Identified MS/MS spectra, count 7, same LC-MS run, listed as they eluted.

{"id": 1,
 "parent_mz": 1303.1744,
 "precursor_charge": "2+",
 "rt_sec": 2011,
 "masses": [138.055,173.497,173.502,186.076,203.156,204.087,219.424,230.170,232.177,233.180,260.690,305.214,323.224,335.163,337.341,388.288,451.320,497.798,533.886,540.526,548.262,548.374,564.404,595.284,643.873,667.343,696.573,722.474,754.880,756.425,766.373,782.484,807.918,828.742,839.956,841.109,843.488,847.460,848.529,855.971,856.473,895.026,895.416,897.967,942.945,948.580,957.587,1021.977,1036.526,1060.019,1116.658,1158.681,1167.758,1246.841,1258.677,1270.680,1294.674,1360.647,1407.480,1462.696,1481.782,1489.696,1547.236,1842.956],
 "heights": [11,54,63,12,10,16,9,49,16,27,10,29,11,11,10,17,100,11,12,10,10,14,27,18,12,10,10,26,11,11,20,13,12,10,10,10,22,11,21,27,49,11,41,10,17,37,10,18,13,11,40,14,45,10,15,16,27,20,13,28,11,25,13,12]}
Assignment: [TMTpro]-TEC[Carbamidomethyl]AEPPRDEPPAEGTLK[TMTpro] (90%)
Fragment matches: 305.21 = cleaved tag; 451.32 = y1+; 564.40 = y2+; 595.28 = internal-PPRDE; 667.34 = a3+; 722.47 = y4+; 766.37 = b4+; 847.46 = y13-NH3++; 855.97 = y13++; 856.47 = y13++ 13C; 895.42 = b5+; 1116.66 = y8+; 1294.67 = parent-NH3++; 1360.65 = b9+; 1489.70 = b10+

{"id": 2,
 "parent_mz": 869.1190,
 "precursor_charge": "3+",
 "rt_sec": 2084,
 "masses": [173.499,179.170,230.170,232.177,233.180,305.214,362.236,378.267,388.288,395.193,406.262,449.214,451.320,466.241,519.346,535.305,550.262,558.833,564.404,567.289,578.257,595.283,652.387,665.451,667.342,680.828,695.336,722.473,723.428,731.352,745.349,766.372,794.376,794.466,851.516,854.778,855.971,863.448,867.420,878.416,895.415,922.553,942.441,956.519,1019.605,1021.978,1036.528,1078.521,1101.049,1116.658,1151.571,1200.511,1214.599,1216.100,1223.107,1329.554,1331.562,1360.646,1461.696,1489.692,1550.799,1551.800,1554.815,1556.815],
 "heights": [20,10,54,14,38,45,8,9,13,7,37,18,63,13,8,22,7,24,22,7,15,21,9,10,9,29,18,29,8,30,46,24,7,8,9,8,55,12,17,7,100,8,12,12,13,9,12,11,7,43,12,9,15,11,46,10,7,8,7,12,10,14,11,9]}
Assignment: [TMTpro]-TEC[Carbamidomethyl]AEPPRDEPPAEGTLK[TMTpro] (99%)
Fragment matches: 305.21 = cleaved tag; 378.27 = a1+; 395.19 = internal-AEPP; 406.26 = b1+; 451.32 = y1+; 466.24 = internal-PPRD; 535.31 = b2+; 558.83 = y8++; 564.40 = y2+; 595.28 = internal-PPRDE; 665.45 = y3+; 667.34 = a3+; 680.83 = b9++; 695.34 = b3+; 722.47 = y4+; 745.35 = b10++; 766.37 = b4+; 851.52 = y5+; 855.97 = y13++; 863.45 = parent-NH3+++; 867.42 = a5+; 895.42 = b5+; 922.55 = y6+; 942.44 = b14++; 1019.61 = y7+; 1116.66 = y8+; 1360.65 = b9+; 1461.70 = a10+; 1489.69 = b10+

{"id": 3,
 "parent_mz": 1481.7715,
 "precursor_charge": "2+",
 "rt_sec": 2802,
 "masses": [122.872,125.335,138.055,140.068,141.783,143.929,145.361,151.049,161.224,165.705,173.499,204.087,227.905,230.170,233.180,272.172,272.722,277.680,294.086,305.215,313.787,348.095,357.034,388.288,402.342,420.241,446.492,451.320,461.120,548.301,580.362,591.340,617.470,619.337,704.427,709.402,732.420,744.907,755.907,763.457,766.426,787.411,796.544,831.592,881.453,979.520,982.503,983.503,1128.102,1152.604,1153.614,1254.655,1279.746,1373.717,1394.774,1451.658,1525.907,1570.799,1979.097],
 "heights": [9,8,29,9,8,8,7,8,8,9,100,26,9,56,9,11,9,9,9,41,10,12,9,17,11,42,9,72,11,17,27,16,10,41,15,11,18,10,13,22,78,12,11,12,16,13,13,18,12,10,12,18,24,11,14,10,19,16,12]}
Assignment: [TMTpro]-DQALK[TMTpro]DDDAETGLTDGEEK[TMTpro] (99%)
Fragment matches: 305.22 = cleaved tag; 420.24 = b1+; 451.32 = y1+; 548.30 = b2+; 580.36 = y2+; 591.34 = a3+; 619.34 = b3+; 704.43 = a4+; 709.40 = y3+; 732.42 = b4+; 766.43 = y4+; 881.45 = y5+; 982.50 = y6+; 1152.60 = y8+; 1153.61 = y8+ 13C; 1279.75 = b6+; 1394.77 = b7+

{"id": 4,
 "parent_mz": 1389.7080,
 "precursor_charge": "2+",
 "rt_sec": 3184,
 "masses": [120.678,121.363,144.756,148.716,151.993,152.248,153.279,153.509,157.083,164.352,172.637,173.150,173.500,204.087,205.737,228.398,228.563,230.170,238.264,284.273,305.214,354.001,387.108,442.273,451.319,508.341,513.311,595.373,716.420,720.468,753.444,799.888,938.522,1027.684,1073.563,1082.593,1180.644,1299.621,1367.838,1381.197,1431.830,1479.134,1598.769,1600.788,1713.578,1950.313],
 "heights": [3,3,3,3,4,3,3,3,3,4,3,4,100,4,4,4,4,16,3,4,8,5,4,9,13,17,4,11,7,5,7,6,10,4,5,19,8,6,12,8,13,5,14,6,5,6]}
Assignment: [TMTpro]-HAEQERDELADEIANSASGK[TMTpro] (90%)
Fragment matches: 305.21 = cleaved tag; 442.27 = b1+; 451.32 = y1+; 508.34 = y2+; 513.31 = b2+; 595.37 = y3+; 753.44 = y5+; 799.89 = b11++; 938.52 = y7+; 1180.64 = y9+; 1299.62 = b8+; 1381.20 = parent-NH3++; 1598.77 = b11+

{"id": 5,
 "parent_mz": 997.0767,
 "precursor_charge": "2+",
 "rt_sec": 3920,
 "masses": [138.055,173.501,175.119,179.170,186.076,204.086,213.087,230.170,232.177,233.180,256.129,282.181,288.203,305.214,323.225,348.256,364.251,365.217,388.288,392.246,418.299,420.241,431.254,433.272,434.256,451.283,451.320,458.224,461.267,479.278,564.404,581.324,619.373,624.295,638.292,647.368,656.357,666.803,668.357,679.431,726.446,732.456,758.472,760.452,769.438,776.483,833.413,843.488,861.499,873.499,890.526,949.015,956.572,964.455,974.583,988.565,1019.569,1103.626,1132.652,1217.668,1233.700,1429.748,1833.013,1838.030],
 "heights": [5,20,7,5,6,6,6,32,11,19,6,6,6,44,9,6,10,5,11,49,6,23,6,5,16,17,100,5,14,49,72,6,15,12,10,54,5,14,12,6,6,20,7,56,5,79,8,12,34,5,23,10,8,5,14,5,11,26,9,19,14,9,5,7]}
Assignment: [TMTpro]-SSPAITLENPDIK[TMTpro] (99%)
Fragment matches: 213.09 = internal-PD; 256.13 = internal-SPA; 282.18 = internal-PAI; 305.21 = cleaved tag; 364.25 = a1+; 392.25 = b1+; 451.28 = a2+; 451.32 = y1+; 458.22 = internal-TLEN; 461.27 = b2-H2O+; 479.28 = b2+; 564.40 = y2+; 619.37 = a4+; 647.37 = b4+; 679.43 = y3+; 732.46 = a5+; 758.47 = y4-H2O+; 760.45 = b5+; 776.48 = y4+; 843.49 = b6-H2O+; 861.50 = b6+; 873.50 = y5-NH3+; 890.53 = y5+; 956.57 = b7-H2O+; 974.58 = b7+; 988.57 = parent-NH3++; 1019.57 = y6+; 1103.63 = b8+; 1132.65 = y7+; 1217.67 = b9+; 1233.70 = y8+; 1429.75 = b11+

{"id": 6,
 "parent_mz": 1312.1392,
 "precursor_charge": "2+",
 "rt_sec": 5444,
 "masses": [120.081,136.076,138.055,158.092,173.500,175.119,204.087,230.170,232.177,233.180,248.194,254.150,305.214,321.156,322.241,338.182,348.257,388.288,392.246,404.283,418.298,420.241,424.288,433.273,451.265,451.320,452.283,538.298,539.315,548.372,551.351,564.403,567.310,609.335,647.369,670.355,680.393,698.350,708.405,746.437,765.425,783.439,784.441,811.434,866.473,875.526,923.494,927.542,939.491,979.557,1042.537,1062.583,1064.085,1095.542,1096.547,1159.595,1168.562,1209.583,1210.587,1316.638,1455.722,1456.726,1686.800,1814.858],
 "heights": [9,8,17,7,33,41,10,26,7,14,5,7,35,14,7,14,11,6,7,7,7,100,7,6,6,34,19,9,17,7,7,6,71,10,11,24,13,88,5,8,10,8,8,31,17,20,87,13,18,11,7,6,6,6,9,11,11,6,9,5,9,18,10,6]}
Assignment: [TMTpro]-DFMIQGGDFVNGDGTGVASIYR (99%)
Fragment matches: 120.08 = imm(F); 136.08 = imm(Y); 158.09 = y1-NH3+; 175.12 = y1+; 305.21 = cleaved tag; 321.16 = y2-NH3+; 338.18 = y2+; 392.25 = a1+; 420.24 = b1+; 451.27 = y3+; 538.30 = y4+; 539.32 = a2+; 567.31 = b2+; 609.34 = y5+; 670.36 = a3+; 698.35 = b3+; 708.41 = y6+; 765.43 = y7+; 783.44 = a4+; 784.44 = a4+ 13C; 811.43 = b4+; 866.47 = y8+; 923.49 = y9+; 939.49 = b5+; 1095.54 = y11+; 1168.56 = b8+; 1209.58 = y12+; 1210.59 = y12+ 13C; 1455.72 = y14+

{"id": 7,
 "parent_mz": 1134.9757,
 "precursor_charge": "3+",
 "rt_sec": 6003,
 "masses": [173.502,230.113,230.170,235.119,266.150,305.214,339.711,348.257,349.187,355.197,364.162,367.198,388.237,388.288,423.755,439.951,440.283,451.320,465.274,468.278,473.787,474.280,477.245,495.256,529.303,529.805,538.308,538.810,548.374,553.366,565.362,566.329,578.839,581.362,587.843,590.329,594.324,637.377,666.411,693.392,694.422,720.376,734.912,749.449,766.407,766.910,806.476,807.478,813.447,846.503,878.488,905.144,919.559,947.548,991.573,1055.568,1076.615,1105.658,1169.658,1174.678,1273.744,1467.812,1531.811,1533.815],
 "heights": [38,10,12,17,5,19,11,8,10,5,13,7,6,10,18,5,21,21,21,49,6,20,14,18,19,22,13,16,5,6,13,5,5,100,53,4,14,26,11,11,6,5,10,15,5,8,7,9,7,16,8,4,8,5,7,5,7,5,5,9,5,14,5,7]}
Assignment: [TMTpro]-YLPPATQVVLISATLPHEILEM[Oxidation]TNK[TMTpro] (99%)
Fragment matches: 266.15 = internal-PPA; 305.21 = cleaved tag; 364.16 = internal-PHE; 367.20 = internal-PPAT; 440.28 = a1+; 451.32 = y1+; 468.28 = b1+; 477.25 = internal-LPHE; 495.26 = internal-PPATQ; 553.37 = a2+; 565.36 = y2+; 581.36 = b2+; 590.33 = internal-PHEIL; 594.32 = internal-PPATQV; 666.41 = y3+; 749.45 = y4-CH4SO+; 766.41 = y10++; 766.91 = y10++ 13C; 813.45 = y4+; 846.50 = b5+; 878.49 = y5-CH4SO+; 919.56 = a6+; 947.55 = b6+; 991.57 = y6-CH4SO+; 1055.57 = y6+; 1174.68 = b8+; 1273.74 = b9+; 1467.81 = b24-H2O++; 1531.81 = y10+

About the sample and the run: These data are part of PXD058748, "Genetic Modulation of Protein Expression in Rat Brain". The sample analysed here came from Rattus norvegicus. Conditions of this sample: material: whole brain. Digestion was done with trypsin. Measured on Orbitrap Fusion (HCD).